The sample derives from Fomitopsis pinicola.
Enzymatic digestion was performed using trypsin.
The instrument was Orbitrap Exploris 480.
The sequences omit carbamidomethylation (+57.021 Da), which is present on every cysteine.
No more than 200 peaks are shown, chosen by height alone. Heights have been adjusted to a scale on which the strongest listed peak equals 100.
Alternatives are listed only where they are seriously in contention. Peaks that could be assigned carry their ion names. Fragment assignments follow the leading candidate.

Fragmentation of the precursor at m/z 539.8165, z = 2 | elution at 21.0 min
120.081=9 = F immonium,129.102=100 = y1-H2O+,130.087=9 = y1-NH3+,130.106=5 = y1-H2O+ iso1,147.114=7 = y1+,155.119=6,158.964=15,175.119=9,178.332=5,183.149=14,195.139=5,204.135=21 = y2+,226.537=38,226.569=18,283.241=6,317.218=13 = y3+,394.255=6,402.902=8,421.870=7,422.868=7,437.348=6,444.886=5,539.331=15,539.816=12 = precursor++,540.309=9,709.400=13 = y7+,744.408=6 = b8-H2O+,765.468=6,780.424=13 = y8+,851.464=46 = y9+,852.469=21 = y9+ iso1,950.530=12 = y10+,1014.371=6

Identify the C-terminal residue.
Lysine, K.

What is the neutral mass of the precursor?
In daltons, 1077.618, from (m/z − 1.00728) × 2.

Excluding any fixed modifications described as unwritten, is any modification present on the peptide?
Nope.

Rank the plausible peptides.
KVAAGTSFIGK
How sure: firm, 99%

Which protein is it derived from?
GST N-terminal domain-containing protein (FOMPIDRAFT_1021944, S8ELS7, Fomitopsis schrenkii), residues 105 to 115.